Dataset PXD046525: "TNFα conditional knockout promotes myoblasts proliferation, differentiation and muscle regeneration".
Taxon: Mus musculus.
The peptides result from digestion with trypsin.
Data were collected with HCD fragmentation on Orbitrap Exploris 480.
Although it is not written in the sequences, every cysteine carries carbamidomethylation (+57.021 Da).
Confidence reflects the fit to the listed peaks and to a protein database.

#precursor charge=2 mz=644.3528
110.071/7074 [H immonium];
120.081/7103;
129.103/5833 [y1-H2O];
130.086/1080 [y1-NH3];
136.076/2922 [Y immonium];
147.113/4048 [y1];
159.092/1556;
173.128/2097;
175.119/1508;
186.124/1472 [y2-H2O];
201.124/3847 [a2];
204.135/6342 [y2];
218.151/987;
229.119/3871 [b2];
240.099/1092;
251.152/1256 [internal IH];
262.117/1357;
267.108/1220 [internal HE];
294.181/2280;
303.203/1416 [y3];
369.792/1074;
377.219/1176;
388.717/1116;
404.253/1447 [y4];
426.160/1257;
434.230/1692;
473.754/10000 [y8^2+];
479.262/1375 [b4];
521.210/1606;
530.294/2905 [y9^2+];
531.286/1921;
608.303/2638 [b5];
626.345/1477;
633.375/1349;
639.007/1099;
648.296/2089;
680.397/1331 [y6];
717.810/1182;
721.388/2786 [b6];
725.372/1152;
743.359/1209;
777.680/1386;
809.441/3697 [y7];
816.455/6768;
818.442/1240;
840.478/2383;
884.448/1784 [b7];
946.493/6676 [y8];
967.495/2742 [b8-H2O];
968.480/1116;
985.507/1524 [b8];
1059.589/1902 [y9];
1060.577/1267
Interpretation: DLIHEIYTVGK - 99%
Elemental formula: C59H94N14O18; Mass error: +3.1 ppm; Intensity explained: 61%; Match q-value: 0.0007; Taxon: Mus musculus; Residues whose order the peaks leave open: D1-L2